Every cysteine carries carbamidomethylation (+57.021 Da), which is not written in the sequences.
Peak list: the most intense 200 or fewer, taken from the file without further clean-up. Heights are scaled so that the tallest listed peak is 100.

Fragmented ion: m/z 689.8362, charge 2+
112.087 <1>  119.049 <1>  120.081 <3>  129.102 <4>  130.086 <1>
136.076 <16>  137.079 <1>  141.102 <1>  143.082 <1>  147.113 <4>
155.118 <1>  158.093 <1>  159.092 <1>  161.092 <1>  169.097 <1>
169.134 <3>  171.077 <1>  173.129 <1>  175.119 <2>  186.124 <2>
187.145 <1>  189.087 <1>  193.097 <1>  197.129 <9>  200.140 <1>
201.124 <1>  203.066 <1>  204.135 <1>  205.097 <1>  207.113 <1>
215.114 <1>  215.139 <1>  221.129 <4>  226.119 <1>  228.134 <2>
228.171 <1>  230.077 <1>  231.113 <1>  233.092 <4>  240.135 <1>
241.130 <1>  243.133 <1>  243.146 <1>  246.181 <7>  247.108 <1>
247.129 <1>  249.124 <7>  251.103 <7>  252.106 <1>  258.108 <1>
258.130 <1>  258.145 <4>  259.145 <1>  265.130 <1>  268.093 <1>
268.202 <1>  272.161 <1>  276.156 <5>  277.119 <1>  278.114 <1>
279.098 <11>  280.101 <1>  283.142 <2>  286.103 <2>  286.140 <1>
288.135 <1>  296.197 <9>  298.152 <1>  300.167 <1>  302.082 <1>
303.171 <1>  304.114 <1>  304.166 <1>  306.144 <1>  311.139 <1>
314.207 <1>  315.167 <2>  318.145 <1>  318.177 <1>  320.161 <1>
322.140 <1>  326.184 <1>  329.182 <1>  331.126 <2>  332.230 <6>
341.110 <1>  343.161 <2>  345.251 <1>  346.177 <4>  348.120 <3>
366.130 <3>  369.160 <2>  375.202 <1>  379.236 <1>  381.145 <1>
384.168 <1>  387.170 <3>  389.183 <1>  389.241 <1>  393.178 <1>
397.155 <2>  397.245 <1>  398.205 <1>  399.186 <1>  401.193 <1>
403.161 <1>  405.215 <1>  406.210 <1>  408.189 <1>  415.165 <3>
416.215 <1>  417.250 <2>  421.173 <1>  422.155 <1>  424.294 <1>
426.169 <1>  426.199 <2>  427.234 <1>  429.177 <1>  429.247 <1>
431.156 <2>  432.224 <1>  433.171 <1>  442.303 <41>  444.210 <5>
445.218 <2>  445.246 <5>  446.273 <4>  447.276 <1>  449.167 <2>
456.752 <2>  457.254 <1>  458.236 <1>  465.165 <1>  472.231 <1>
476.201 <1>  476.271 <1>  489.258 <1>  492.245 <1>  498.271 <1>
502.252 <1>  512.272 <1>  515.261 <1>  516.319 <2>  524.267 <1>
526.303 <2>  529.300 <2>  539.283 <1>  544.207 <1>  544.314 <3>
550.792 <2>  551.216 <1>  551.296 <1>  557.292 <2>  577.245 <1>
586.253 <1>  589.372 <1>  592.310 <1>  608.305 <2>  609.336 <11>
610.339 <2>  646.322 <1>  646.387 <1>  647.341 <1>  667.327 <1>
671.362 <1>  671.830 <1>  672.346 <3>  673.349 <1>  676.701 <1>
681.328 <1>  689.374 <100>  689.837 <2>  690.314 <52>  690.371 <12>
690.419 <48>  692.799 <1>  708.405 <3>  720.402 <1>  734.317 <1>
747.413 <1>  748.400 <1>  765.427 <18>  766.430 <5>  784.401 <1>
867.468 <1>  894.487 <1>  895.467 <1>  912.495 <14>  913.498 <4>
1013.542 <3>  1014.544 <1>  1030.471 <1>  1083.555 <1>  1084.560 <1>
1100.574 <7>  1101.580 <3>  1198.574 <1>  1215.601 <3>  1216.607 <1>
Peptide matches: no confident match

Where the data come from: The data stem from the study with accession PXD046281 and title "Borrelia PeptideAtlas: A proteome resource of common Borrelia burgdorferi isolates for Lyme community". The sample material stems from Borreliella burgdorferi. Recorded for this sample: run type: fraction series; strain: B31-5A4; extract: total proteome, high pH reversed-phase fractionation; fraction: fraction 4.